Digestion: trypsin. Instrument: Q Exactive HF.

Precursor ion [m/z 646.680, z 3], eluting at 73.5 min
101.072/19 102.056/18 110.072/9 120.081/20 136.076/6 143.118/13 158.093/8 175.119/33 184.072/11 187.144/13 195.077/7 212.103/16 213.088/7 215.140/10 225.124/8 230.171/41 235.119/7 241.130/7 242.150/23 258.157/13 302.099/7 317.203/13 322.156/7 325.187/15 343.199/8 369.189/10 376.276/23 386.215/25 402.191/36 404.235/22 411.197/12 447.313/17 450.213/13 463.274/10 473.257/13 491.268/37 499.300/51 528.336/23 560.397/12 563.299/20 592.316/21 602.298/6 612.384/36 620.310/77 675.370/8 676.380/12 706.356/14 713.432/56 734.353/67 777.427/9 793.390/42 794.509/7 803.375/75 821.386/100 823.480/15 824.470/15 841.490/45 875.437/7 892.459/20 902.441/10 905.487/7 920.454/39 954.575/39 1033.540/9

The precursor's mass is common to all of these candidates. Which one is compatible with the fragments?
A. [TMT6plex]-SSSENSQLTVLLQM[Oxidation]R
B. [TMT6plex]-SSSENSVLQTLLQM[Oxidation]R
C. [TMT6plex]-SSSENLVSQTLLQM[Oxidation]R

B.

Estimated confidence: almost certain
Interpreted peaks:
- 101.072: imm(Q)
- 102.056: imm(E)
- 158.093: y1-17
- 175.119: y1
- 187.144: int TL-28
- 215.140: int TL
- 230.171: tag ion
- 242.150: int LQ
- 258.157: y2-64
- 317.203: b1
- 322.156: y2
- 325.187: int LQT-18
- 343.199: int LQT
- 386.215: y3-64
- 404.235: b2
- 450.213: y3
- 463.274: a3
- 473.257: b3-18
- 491.268: b3
- 499.300: y4-64
- 563.299: y4
- 592.316: a4
- 602.298: b4-18
- 612.384: y5-64
- 620.310: b4
- 676.380: y5
- 706.356: a5
- 713.432: y6-64
- 734.353: b5
- 777.427: y6
- 793.390: a6
- 803.375: b6-18
- 821.386: b6
- 841.490: y7-64
- 892.459: a7
- 902.441: b7-18
- 905.487: y7
- 920.454: b7
- 954.575: y8-64
- 1033.540: b8
Probably co-isolated: [TMT6plex]-LGQM[Oxidation]LSIQDDAFINPHLAK[TMT6plex], 4+, precursor 647.11. Ions: y1 376.276, y2 447.313, b3 528.336, y3 560.397, b4 675.370, y5 794.509